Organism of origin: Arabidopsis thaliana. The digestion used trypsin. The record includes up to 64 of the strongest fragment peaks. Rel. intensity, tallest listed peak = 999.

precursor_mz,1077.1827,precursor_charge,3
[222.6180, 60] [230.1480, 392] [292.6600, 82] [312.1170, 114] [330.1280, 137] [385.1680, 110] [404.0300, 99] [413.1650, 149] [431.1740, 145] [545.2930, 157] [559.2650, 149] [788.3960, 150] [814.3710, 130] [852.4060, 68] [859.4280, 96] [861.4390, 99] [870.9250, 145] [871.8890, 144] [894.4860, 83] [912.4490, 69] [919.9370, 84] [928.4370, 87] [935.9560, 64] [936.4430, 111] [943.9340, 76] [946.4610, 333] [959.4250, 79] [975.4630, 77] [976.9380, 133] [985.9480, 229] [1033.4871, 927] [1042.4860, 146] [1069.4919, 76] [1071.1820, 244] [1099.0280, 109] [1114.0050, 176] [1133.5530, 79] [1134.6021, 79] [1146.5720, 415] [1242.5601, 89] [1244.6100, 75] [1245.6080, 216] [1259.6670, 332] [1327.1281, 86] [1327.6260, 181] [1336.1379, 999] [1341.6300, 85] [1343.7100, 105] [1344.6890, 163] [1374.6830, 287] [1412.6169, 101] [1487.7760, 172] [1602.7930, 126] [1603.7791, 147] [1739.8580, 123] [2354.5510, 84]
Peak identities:
y7: 788.3960
y8: 859.4280
y9: 946.4610
y10: 1033.4871
y11: 1146.5720
y12: 1259.6670
y13: 1374.6830
y14: 1487.7760
y15: 1602.7930
y16: 1739.8580
y25^2+: 1336.1379
b3: 330.1280
b4: 431.1740
b5: 559.2650
b9: 959.4250
b15^2+: 814.3710
b16^2+: 871.8890
b17^2+: 928.4370
b18^2+: 985.9480
b19^2+: 1042.4860
b20^2+: 1099.0280
y16-H2O^2+: 861.4390
y25-H2O^2+: 1327.1281
y25-NH3^2+: 1327.6260
b3-H2O: 312.1170
b4-H2O: 413.1650
b12-H2O: 1242.5601
b18-H2O^2+: 976.9380
b21-H2O^2+: 1133.5530
precursor-H2O^3+: 1071.1820
internal TK: 230.1480
Proposed peptides: {"EAETKPSSETLSTEHDLDLISSANAEEVAR": "fairly high, 90%"}
Mods: none; Molecular formula: C133H217N37O56; Calculated monoisotopic mass: 3228.5270 Da; Error: -0.2 ppm; Share of listed intensity explained: 73%; Backbone bonds with an ion: 14 of 29